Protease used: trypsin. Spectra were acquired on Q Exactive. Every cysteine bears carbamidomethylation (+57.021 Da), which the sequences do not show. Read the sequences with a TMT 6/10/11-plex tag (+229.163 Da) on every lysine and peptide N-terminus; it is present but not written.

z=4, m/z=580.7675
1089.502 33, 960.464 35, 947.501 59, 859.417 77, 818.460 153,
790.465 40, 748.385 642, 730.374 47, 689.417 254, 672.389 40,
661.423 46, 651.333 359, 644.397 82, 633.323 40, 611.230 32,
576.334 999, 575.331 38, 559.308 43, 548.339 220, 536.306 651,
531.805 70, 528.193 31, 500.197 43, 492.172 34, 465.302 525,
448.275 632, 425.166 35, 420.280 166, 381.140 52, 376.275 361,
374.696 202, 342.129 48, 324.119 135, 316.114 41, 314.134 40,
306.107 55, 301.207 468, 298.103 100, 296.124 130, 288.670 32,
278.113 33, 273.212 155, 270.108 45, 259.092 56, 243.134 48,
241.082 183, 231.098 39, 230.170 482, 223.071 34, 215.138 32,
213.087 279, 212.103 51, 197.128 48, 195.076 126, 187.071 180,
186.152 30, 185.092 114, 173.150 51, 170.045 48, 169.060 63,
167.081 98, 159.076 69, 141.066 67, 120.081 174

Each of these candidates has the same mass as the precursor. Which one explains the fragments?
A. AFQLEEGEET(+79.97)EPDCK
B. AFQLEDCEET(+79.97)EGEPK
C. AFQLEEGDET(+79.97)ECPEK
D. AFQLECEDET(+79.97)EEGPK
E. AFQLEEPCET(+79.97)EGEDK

Candidate A.

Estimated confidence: almost certain, 99%
Fragment matches: b3 576.334 | y2 536.306 | y4 748.385 | b2 448.275 | tag ion 230.170 | b1 301.207 | y1 376.275 | y3 651.333 | internal PD 213.087 | b4 689.417 | a3 548.339 | y4++ 374.696 | internal EE-H2O 241.082 | internal EG 187.071 | imm(F) 120.081 | a2 420.280 | a1 273.212 | b5 818.460 | internal EPD-H2O 324.119 | internal PD-CO 185.092 | internal EEG-H2O 298.103 | y5-H2O 859.417 | internal EG-CO 159.076 | internal EG-H2O 169.060 | b6 947.501 | internal EE 259.092 | internal LE 243.134 | internal EPD 342.129 | y4-H2O 730.374 | a4 661.423 | b3-NH3 559.308 | internal EEG 316.114 | b4-NH3 672.389 | y3-H2O 633.323 | a5 790.465 | internal EE-CO 231.098 | y6-H3PO4 960.464 | y7-H3PO4 1089.502 | internal LE-CO 215.138